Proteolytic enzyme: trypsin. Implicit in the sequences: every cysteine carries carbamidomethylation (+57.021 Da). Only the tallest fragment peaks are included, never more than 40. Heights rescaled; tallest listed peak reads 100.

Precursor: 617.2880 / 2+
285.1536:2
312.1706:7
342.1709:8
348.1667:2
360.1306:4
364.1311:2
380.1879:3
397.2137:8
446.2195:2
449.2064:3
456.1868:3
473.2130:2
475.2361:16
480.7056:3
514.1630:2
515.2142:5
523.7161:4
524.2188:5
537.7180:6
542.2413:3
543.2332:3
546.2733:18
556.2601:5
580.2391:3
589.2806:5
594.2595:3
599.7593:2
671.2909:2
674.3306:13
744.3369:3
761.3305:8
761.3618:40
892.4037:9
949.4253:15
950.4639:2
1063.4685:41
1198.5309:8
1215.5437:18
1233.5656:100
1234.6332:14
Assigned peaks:
  1233.5656 precursor
  1063.4685 y9
  761.3618 y6
  546.2733 y4
  475.2361 y3
  949.4253 y8
  674.3306 y5
  892.4037 y7
  342.1709 b4
  312.1706 y2
  524.2188 y9-NH3 2+ isotope
  523.7161 y9-NH3 2+
  744.3369 y6-NH3
  456.1868 b5-NH3
  473.2130 b5
  285.1536 b3
Assignment: GLNGMSQAYHR
Certainty: 99%
Mods: none
Elemental formula: C51H80N18O16S
Calculated mass: 1232.5720 Da
Precursor error: -8.6 ppm
Explained intensity: 71%
Backbone bonds with an ion: 8 of 10
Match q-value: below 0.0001
Precursor neutral mass: 1232.561 Da